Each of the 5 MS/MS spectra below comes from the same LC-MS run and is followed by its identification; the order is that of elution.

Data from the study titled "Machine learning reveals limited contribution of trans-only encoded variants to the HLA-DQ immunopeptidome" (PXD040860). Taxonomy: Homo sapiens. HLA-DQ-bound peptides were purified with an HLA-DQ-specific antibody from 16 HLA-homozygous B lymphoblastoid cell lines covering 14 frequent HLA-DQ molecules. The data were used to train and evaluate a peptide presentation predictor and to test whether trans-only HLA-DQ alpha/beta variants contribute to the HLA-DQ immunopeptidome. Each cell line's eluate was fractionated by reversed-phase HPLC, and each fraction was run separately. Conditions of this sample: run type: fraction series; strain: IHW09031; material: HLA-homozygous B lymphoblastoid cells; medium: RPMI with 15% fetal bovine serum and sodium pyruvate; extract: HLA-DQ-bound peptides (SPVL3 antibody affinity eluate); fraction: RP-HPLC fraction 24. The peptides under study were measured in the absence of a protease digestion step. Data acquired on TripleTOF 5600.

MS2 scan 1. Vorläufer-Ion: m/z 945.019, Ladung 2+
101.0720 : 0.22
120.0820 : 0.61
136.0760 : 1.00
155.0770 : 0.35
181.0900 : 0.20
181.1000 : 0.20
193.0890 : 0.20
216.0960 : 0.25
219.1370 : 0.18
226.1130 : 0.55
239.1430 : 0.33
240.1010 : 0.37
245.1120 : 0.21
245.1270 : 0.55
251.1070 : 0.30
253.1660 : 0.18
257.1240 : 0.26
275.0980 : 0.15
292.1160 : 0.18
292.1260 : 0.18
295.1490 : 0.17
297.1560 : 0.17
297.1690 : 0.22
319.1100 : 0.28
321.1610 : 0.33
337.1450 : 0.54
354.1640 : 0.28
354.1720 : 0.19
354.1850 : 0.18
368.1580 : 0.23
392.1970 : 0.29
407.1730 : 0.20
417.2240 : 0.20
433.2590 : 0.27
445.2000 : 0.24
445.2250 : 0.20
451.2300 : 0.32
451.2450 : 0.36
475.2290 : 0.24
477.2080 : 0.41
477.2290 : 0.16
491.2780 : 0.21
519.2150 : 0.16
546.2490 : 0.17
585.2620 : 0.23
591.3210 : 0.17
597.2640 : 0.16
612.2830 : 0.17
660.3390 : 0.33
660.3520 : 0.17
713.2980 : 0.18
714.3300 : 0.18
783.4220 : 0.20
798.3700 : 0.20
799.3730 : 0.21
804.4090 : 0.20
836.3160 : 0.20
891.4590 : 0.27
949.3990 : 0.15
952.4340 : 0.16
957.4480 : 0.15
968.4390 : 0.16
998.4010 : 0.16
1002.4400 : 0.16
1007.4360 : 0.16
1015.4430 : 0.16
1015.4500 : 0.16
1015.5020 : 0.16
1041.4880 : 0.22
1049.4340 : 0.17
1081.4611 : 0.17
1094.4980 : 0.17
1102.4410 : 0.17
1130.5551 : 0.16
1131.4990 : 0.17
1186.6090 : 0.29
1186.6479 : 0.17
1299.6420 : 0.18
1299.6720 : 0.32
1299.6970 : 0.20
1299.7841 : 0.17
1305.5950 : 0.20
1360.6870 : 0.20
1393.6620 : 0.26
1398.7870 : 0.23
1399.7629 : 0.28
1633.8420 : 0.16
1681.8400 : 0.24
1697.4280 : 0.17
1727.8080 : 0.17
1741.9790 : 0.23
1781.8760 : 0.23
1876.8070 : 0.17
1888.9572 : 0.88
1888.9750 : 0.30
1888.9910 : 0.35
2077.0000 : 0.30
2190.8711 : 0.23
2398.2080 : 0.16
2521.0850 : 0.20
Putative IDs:
1) FPFVVLGNKIDLENRQ (confidence 90%)
Monoisotopic mass: 1888.0207 Da; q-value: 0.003; Taxon: Homo sapiens; Residues whose order the peaks leave open: G7-L12, N14-Q16
Peaks accounted for:
y3+ +NRQ	417.2240
y4+ +E	546.2490
y10+	1186.6090
y11+ +L	1299.6970
y12+ +V	1398.7870
y15+ +PFV	1741.9790
b2+ +FP	245.1270
b3+ +F	392.1970
b4+ +V	491.2780
imm(Q)	101.0720
imm(F)	120.0820

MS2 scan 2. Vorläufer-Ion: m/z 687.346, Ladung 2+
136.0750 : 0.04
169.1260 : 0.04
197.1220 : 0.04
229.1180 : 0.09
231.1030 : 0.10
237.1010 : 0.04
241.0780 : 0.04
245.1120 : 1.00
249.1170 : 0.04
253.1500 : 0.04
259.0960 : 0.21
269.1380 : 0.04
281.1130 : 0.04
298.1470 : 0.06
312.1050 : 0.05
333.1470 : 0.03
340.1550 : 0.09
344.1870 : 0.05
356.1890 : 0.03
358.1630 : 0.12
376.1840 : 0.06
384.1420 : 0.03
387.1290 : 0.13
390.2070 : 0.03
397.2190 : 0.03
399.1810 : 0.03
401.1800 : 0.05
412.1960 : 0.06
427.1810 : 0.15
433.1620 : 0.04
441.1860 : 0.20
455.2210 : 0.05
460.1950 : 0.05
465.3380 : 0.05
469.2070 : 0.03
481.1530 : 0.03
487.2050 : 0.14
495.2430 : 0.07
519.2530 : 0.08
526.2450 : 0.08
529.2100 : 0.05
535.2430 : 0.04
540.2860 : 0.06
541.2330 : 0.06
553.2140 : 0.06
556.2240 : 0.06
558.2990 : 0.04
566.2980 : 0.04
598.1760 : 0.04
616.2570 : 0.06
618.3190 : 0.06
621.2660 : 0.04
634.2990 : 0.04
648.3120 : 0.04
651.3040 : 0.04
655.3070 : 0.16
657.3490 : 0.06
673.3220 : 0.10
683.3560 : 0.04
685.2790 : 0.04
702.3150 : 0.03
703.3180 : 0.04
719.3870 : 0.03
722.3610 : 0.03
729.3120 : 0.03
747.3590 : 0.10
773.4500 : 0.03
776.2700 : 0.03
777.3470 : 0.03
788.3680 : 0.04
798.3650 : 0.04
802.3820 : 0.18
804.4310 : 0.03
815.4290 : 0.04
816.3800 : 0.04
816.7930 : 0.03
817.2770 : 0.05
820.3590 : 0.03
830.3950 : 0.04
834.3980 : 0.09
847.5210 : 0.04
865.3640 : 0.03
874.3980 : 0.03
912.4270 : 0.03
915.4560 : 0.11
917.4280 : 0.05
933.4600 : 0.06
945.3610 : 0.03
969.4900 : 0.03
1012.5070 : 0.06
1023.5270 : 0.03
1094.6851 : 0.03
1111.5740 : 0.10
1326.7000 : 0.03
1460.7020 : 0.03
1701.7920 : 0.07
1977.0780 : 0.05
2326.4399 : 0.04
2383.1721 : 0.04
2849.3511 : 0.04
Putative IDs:
1) EEVEFISVPVPE (confidence 99%)
Monoisotopic mass: 1372.6762 Da; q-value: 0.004; Taxon: Homo sapiens; Residues whose order the peaks leave open: F5-I6, P11-E12
Peaks accounted for:
y2+ +PE	245.1120
y3+ +V	344.1870
y5+ +VP	540.2860
b2+ +EE	259.0960
b3+ +V	358.1630
b4+ +E	487.2050
b6+ +FI	747.3590
b7+ +S	834.3980
b8+ +V	933.4600
b2-H2O+	241.0780
b3-H2O+	340.1550
b4-H2O+	469.2070
b5-H2O+	616.2570
b7-H2O+	816.3800
b8-H2O+	915.4560
b9-H2O+	1012.5070
b10-H2O+	1111.5740
a2+	231.1030
int. VEF	376.1840
int. EFI	390.2070

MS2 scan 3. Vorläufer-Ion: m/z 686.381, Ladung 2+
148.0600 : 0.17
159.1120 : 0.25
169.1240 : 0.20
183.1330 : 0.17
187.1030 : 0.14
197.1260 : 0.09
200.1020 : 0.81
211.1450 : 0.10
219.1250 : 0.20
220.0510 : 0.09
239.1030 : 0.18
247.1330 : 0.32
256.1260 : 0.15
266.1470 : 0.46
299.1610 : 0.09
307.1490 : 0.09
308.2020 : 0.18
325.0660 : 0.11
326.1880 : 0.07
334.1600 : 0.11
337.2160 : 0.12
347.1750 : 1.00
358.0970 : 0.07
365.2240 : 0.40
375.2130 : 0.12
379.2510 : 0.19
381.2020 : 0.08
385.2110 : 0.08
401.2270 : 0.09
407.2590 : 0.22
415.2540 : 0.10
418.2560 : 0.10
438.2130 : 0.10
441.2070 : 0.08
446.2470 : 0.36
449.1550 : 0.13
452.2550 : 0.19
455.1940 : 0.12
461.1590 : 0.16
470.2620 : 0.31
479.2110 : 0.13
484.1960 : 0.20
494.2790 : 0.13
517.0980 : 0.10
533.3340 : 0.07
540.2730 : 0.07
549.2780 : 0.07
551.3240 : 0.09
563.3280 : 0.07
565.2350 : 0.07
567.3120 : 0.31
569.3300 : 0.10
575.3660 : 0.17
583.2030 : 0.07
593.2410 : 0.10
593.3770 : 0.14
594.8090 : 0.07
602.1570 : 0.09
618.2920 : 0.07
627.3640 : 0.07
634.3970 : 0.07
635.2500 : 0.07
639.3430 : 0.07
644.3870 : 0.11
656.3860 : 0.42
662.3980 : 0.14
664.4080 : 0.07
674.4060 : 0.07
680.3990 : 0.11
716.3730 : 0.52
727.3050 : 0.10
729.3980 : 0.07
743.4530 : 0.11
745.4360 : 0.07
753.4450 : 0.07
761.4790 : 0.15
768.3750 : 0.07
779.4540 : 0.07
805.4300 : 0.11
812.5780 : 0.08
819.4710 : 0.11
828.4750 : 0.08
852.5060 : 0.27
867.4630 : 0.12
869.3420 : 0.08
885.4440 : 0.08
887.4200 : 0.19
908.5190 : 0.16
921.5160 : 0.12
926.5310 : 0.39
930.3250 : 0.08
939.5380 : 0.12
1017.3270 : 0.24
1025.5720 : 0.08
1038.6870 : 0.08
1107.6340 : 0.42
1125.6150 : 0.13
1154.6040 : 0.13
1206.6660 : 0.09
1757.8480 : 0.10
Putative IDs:
1) AQFVPLPVSVSVE (confidence 99%)
Monoisotopic mass: 1370.7446 Da; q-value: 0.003; Taxon: Bos taurus; Residues whose order the peaks leave open: A1-Q2, P5-L6
Peaks accounted for:
y1+ +E	148.0600
y2+ +V	247.1330
y3+ +S	334.1600
y7+	716.3730
y9+ +PL	926.5310
y10+ +V	1025.5720
b2+ +AQ	200.1020
b3+ +F	347.1750
b4+ +V	446.2470
b6+ +PL	656.3860
b7+ +P	753.4450
b8+ +V	852.5060
b9+ +S	939.5380
b11+ +VS	1125.6150
y9-H2O+	908.5190
y11-H2O+	1154.6040
b6-NH3+	639.3430
b9-H2O+	921.5160
b11-H2O+	1107.6340
b12-H2O+	1206.6660
int. PLP	308.2020
int. PVSVS	470.2620
int. PVSVSV	569.3300
int. PLPVSV	593.3770

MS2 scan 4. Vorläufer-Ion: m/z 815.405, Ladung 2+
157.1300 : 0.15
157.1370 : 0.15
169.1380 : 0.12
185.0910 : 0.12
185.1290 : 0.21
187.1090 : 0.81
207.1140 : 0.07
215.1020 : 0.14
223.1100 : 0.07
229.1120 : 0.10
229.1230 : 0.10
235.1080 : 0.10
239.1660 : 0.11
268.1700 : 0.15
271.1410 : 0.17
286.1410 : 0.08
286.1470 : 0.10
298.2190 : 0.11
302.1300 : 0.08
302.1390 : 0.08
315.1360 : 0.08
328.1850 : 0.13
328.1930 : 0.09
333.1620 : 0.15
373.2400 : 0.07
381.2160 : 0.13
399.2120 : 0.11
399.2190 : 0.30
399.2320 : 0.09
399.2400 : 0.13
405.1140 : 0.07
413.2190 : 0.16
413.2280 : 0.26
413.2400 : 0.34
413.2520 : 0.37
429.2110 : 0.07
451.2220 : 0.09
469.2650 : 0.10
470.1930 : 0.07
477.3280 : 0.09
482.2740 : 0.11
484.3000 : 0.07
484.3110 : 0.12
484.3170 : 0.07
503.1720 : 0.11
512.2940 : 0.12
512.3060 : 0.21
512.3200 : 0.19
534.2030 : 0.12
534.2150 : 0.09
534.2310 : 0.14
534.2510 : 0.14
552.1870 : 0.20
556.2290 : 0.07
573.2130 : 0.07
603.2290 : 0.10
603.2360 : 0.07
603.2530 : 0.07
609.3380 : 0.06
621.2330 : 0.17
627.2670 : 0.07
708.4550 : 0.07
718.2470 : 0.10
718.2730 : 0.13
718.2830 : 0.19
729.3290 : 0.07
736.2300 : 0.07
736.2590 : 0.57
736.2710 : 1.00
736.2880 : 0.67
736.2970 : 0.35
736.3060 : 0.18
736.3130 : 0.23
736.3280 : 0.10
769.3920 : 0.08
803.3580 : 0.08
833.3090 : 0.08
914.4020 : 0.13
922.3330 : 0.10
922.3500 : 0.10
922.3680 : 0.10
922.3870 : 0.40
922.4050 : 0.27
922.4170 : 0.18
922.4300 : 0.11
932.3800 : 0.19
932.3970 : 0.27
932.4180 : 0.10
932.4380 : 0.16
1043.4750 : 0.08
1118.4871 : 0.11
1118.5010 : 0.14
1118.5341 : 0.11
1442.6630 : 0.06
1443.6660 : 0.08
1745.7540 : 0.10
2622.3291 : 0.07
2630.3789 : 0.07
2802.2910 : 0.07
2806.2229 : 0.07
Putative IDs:
1) AIIDVPVPSFSDSDPA (confidence 99%)
Monoisotopic mass: 1628.7934 Da; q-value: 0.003; Taxon: Homo sapiens; Residues whose order the peaks leave open: A1-I2, P8-S13, P15-A16
Peaks accounted for:
y2+ +PA	187.1090
y3+ +D	302.1390
y9+	922.3870
y11+ +PV	1118.5010
b2+ +AI	185.1290
b3+ +I	298.2190
b4+ +D	413.2400
b5+ +V	512.3060
b6+ +P	609.3380
b7+ +V	708.4550
b14+	1443.6660
y6-H2O+	573.2130
a2+	157.1370
a5+	484.3170

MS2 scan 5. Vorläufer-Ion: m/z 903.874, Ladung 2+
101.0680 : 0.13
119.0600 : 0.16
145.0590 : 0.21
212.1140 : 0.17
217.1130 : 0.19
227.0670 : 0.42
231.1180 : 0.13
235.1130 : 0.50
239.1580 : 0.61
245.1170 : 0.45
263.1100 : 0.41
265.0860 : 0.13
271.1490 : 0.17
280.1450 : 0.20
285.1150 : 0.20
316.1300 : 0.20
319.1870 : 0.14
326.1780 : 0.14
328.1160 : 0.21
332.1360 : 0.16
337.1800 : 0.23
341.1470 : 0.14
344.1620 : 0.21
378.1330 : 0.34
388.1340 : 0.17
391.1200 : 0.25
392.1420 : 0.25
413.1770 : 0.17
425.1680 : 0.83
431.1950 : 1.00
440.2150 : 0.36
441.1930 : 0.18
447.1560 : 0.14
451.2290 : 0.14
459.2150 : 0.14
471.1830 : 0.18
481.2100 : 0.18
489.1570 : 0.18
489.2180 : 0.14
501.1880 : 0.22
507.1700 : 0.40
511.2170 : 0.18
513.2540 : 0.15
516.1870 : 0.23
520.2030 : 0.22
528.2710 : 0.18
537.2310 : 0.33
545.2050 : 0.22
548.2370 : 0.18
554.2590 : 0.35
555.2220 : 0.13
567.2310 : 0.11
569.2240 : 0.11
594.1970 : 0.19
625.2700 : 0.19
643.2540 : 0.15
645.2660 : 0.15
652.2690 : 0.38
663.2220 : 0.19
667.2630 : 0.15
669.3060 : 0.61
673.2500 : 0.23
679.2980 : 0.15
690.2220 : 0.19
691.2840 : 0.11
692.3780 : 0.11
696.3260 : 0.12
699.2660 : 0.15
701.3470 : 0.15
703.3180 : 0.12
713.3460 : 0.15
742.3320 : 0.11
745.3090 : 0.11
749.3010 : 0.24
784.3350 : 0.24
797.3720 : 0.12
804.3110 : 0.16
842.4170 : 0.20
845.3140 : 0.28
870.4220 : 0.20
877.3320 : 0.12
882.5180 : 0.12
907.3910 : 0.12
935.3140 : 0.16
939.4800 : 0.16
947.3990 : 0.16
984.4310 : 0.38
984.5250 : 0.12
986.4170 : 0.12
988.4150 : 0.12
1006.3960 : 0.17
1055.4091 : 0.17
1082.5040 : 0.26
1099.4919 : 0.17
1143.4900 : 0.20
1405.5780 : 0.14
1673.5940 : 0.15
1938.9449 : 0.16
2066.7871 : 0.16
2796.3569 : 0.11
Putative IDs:
1) [+42.0106]-SDFDSNPFADPDLNNP (confidence 90%)
Monoisotopic mass: 1805.7380 Da; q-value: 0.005; Taxon: Homo sapiens; Residues whose order the peaks leave open: S1-F3, P7-A9, P11-P16
Peaks accounted for:
y6+	669.3060
y7+ +D	784.3350
y10+ +PFA	1099.4919
b3+ +[+42.0106]-SDF	392.1420
b4+ +D	507.1700
b5+ +S	594.1970
y4-NH3+	440.2150
y5-H2O+	554.2590
y5-NH3+	555.2220
y9-H2O+	984.4310
b2-H2O+	227.0670
b4-H2O+	489.1570
b6-H2O+	690.2220
b8-NH3+	935.3140
int. DPDL	441.1930